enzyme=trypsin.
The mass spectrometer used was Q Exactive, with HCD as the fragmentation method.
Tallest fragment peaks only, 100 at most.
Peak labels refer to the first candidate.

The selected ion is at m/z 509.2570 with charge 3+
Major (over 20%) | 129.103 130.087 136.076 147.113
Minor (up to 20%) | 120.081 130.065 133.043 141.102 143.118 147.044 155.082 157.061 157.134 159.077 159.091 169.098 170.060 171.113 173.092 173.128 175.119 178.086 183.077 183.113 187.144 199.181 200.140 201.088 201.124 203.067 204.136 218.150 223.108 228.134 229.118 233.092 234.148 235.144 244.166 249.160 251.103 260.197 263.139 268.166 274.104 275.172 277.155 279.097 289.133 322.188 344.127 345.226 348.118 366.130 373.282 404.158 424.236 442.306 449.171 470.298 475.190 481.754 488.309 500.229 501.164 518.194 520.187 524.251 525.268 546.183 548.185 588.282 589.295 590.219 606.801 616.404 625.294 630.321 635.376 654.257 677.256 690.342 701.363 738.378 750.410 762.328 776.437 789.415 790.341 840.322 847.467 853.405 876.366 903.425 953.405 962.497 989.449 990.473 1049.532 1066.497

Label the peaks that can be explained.
y1 +K = 147.113, y2 +L = 260.197, y3 +I = 373.282, y3++ = 187.144, y4 +D = 488.309, y5 +K = 616.404, y6 +C[+57.0215] = 776.437, y7 +A = 847.467, y7++ = 424.236, y8 +D = 962.497, y8++ = 481.754, y9 +S = 1049.532, y9++ = 525.268, y10++ +Y = 606.801, b2 +EA = 201.088, y1-H2O = 129.103, y1-NH3 = 130.087, y4-H2O = 470.298, b2-H2O = 183.077, a2 = 173.092, internal DI-CO = 201.124, internal SD = 203.067, internal YS-CO = 223.108, internal DI = 229.118, internal YS-H2O = 233.092, internal IY-CO = 249.160, internal YS = 251.103, internal SDA = 274.104, internal IY = 277.155, internal C[+57.0215]K = 289.133, internal YSD-H2O = 348.118, internal YSD = 366.130, internal C[+57.0215]KD = 404.158, immonium C(cam) = 133.043, immonium Y = 136.076

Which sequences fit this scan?
EAIYSDAC[+57.0215]KDILK [high, 99%]

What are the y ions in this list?
y1, y2, y3, y4, y5, y6, y7, y8, y9 and y10.